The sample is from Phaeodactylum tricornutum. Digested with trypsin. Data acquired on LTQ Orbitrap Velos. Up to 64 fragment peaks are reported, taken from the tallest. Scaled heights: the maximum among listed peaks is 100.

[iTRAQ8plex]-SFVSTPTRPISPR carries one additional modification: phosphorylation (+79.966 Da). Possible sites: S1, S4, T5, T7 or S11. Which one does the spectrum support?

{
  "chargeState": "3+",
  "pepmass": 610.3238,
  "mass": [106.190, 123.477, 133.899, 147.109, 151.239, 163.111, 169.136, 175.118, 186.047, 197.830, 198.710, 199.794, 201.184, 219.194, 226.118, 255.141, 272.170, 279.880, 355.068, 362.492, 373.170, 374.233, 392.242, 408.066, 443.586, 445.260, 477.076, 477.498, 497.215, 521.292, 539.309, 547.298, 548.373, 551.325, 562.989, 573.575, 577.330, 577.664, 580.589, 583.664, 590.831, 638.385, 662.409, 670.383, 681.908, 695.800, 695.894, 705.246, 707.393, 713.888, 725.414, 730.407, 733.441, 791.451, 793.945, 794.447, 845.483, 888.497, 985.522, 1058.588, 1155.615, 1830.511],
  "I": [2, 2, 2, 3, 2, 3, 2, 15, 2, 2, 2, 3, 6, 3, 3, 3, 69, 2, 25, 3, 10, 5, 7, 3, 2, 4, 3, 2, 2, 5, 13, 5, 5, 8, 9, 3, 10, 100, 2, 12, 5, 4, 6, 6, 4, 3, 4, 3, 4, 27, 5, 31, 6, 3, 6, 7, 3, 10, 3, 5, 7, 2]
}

S11 carries the modification: [iTRAQ8plex]-SFVSTPTRPIS[Phospho]PR. The assignment to S11 agrees with b(8) 2+ at 590.831 and b(10) 2+ at 695.894, while the assignment to T7 does not. Judged by b(8) 2+ at 590.831 and b(10) 2+ at 695.894, the fit is to S11 and not to T5. The site that agrees with b(8) 2+ at 590.831, b(10) 2+ at 695.894 and b(4) at 725.414 is S11 and not S4.

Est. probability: 99%
Marked peaks: 175.118 y(1), 255.141 y(2)-NH3, 272.170 y(2), 392.242 b(1), 539.309 b(2), 551.325 y(5)-H3PO4, 577.664 parent-H3PO4 3+, 590.831 b(8) 2+, 695.894 b(10) 2+, 707.393 b(4)-H2O, 725.414 b(4), 730.407 b(11)-H3PO4 2+